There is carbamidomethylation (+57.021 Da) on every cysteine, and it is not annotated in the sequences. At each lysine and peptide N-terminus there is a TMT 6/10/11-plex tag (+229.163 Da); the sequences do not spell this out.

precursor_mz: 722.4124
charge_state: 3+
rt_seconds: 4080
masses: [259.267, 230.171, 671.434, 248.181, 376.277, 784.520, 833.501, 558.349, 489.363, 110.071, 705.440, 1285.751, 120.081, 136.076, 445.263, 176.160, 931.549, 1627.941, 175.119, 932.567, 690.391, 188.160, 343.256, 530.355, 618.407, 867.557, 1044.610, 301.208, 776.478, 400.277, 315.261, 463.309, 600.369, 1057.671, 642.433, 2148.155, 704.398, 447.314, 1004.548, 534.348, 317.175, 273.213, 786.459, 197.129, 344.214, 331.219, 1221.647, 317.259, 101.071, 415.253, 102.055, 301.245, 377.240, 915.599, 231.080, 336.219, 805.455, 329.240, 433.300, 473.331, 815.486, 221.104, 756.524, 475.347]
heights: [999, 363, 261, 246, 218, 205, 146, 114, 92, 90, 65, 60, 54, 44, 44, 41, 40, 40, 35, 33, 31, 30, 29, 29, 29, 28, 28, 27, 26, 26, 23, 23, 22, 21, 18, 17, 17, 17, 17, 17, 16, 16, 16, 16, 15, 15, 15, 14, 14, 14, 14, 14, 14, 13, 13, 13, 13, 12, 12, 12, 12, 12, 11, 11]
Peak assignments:
* 376.28 = y1+ +K
* 489.36 = y2+ +L
* 618.41 = y3+ +E
* 705.44 = y4+ +S
* 776.48 = y5+ +A
* 833.50 = y6+ +G
* 932.57 = y7+ +V
* 344.21 = b1+ +N
* 445.26 = b2+ +T
* 558.35 = b3+ +I
* 671.43 = b4+ +L
* 784.52 = b5+ +I
* 931.55 = b6+ +M[Oxidation]
* 815.49 = y6-H2O+
* 867.56 = b6-CH4SO+
* 530.36 = a3+
* 756.52 = a5+
* 102.06 = immonium E
* 230.17 = cleaved tag
Sequence: NTILIM[Oxidation]TSNVGASELK
Conf.: firm, 99%
Mods: oxidation on M6 | Precursor error: -1.2 ppm | Protein match: Negative regulator of genetic competence ClpC/MecB (clpC, P37571) | Residues: 651-666 | Species: Bacillus subtilis | Neutral mass: 2164.215 Da | Stretches of unproven order: T7-N9

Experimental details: Taxonomy: Bacillus subtilis PY79. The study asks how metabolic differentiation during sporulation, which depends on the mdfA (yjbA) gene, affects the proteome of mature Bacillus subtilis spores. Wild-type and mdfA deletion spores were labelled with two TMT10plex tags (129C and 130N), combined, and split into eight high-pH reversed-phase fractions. Conditions of this sample: strain: PY79; material: mature spores; extract: high pH reversed-phase peptide fraction; fraction: 5. Digestion of the proteins employed trypsin. Note that the instrument was Orbitrap Fusion.